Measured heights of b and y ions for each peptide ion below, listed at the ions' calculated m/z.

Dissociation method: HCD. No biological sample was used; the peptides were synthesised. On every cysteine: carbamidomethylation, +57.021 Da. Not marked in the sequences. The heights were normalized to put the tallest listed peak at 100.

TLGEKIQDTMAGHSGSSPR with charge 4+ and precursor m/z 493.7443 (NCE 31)
175.119 = 11 (y1);
215.139 = 36 (b2);
272.172 = 4 (y2);
359.204 = 3 (y3);
364.178 = 25 (y7 2+);
392.688 = 11 (y8 2+);
428.207 = 13 (y9 2+);
446.236 = 3 (y4);
503.257 = 32 (y5);
524.591 = 30 (y15 3+);
544.251 = 20 (y11 2+);
567.602 = 3 (b17 3+);
586.613 = 100 (y17 3+);
590.289 = 74 (y6);
601.765 = 29 (y12 2+);
624.307 = 18 (y18 3+);
665.794 = 36 (y13 2+);
722.336 = 33 (y14 2+);
727.348 = 12 (y7);
784.370 = 29 (y8);
786.383 = 13 (y15 2+);
855.407 = 24 (y9);
986.447 = 3 (y10);
1087.495 = 8 (y11);
1202.522 = 4 (y12)

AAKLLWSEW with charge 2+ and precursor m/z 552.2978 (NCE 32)
143.081 = 7 (b2);
205.097 = 100 (y1);
271.176 = 10 (b3);
334.140 = 8 (y2);
342.216 = 1 (b6 2+);
384.261 = 40 (b4);
421.172 = 6 (y3);
497.345 = 38 (b5);
607.251 = 8 (y4);
683.424 = 21 (b6);
720.335 = 1 (y5);
770.456 = 11 (b7);
899.499 = 14 (b8);
961.514 = 8 (y7);
1032.551 = 1 (y8)

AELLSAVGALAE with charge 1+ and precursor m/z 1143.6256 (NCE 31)
148.060 = 8 (y1);
201.087 = 43 (b2);
219.098 = 12 (y2);
314.171 = 100 (b3);
332.182 = 13 (y3);
427.255 = 38 (b4);
514.287 = 26 (b5);
559.309 = 17 (y6);
585.324 = 82 (b6);
630.346 = 9 (y7);
684.393 = 35 (b7);
741.414 = 51 (b8);
812.451 = 78 (b9);
925.535 = 12 (b10)